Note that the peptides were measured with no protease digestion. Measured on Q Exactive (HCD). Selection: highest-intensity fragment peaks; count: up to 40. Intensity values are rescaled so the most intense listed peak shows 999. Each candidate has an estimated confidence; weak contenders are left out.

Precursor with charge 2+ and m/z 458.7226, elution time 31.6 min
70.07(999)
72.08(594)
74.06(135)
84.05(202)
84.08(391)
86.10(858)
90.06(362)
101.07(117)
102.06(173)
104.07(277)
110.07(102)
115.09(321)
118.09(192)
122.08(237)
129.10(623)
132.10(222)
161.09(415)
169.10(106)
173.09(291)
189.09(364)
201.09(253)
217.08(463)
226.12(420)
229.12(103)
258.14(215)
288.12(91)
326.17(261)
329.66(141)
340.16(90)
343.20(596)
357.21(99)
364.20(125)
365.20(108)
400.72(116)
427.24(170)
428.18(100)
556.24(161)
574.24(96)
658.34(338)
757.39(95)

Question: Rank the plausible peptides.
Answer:
  SEAGTQPQV [98%]

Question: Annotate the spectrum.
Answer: 70.07 = immonium P; 72.08 = immonium V; 74.06 = immonium T; 84.05 = immonium E-H2O; 101.07 = immonium Q; 102.06 = immonium E; 118.09 = y1+; 189.09 = a2+; 217.08 = b2+; 229.12 = y2-NH3+; 288.12 = b3+; 326.17 = y3-NH3+; 343.20 = y3+; 428.18 = b5-H2O+; 556.24 = b6-H2O+; 574.24 = b6+

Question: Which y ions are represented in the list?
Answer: y1 and y3.

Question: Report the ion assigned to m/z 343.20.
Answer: Peak at m/z 343.20, assigned y3+: the last 3 residues (PQV), charge 1+.